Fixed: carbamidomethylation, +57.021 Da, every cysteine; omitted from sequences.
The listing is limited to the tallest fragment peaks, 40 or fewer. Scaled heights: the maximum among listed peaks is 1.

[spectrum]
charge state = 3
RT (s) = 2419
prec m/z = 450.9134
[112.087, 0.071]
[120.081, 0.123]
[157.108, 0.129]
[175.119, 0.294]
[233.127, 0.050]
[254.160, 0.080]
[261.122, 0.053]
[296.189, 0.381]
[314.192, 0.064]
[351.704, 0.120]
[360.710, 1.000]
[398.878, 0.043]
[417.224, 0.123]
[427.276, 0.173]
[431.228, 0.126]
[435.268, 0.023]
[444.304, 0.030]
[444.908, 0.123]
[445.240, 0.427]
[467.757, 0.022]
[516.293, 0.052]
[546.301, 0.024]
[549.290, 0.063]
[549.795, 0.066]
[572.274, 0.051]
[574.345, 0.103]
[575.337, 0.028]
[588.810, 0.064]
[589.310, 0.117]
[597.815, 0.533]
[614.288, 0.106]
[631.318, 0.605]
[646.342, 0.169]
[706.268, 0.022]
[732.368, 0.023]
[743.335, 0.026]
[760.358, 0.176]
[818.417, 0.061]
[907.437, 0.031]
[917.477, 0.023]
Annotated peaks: 175.12 = y1 | 444.30 = y3 | 296.19 = y4^2 | 360.71 = y5^2 | 467.76 = y7^2 | 549.29 = y8^2 | 597.82 = y9^2 | 398.88 = y9^3 | 254.16 = b2 | 417.22 = b3 | 516.29 = b4 | 631.32 = b5 | 760.36 = b6 | 907.44 = b7 | 588.81 = b9^2 | 157.11 = y1-H2O | 314.19 = y2-NH3 | 427.28 = y3-NH3 | 574.35 = y4-NH3 | 351.70 = y5-H2O^2 | 818.42 = y6-NH3 | 917.48 = y7-NH3 | 614.29 = b5-NH3 | 743.34 = b6-NH3 | 732.37 = a6 | 444.91 = p-H2O^3 | 445.24 = p-NH3^3 | 233.13 = int PY-CO | 261.12 = int PY | 546.30 = int EFLR | 112.09 = immonium R-NH3 | 120.08 = immonium F | 549.80 = y8^2 M+1
Matches:
1. RPYVDEFLRR - 0.99
Modified residues: none; Monoisotopic mass: 1349.7204 Da; Explained intensity: 91%; Bonds covered: 8 of 9; Protein: Carboxy-terminal domain RNA polymerase II polypeptide A small phosphatase 2 (CTDSP2, O14595); Organism: Homo sapiens; Neutral mass: 1349.718 Da; Order taken from the database: L8-R9

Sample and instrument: The sample material stems from Homo sapiens. Digestion enzyme: trypsin. Fragmentation was done with HCD.